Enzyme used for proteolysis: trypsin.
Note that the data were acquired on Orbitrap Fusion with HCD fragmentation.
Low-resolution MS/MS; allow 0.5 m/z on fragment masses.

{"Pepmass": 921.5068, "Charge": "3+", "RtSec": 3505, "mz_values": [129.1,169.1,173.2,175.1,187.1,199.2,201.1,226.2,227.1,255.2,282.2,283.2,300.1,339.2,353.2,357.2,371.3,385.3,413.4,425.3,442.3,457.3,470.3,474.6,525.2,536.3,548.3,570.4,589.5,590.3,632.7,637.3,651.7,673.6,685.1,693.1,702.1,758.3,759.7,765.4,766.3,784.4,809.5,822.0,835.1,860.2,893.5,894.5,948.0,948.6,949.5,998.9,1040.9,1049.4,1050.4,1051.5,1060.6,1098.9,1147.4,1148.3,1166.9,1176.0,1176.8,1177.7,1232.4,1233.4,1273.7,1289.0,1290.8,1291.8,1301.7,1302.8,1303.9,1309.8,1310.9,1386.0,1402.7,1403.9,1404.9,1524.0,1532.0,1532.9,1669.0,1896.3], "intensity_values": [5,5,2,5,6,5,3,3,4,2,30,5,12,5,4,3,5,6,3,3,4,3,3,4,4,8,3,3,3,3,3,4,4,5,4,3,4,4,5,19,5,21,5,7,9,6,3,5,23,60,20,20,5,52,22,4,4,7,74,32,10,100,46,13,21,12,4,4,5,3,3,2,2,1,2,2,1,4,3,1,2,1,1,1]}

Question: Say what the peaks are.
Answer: 175.1 -> y1, 339.2 -> y6²⁺, 948.6 -> y9, 589.5 -> y11²⁺, 1290.8 -> y12, 1403.9 -> y13, 1532.0 -> y14, 1669.0 -> y15, 835.1 -> y15²⁺, 998.9 -> y18²⁺, 1098.9 -> y20²⁺, 1147.4 -> y21²⁺, 765.4 -> y21³⁺, 1176.0 -> y22²⁺, 1232.4 -> y23²⁺, 1289.0 -> y24²⁺, 187.1 -> b2, 300.1 -> b3, 413.4 -> b4, 470.3 -> b5, 1273.7 -> y12-NH3, 169.1 -> b2-H2O, 282.2 -> b3-H2O, 385.3 -> a4, 442.3 -> a5, 784.4 -> y22³⁺ or b15-H2O²⁺, 1049.4 -> y10 or y19²⁺, 1166.9 -> y22-H2O²⁺ or y22-NH3²⁺, 949.5 -> y9+i, 1291.8 -> y12+i, 1404.9 -> y13+i, 1532.9 -> y14+i

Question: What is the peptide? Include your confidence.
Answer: VSLLGPVTTPEHQLLKTPSSSSLSQR (prob. 99%)

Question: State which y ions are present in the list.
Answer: y1, y6, y9, y11, y12, y13, y14, y15, y18, y20, y21, y22, y23 and y24.

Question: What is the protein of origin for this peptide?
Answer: Rac GTPase-activating protein 1 (RACGAP1, Q9H0H5), residues 572 to 597.

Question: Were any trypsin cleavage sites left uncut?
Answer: missed=1; after K16.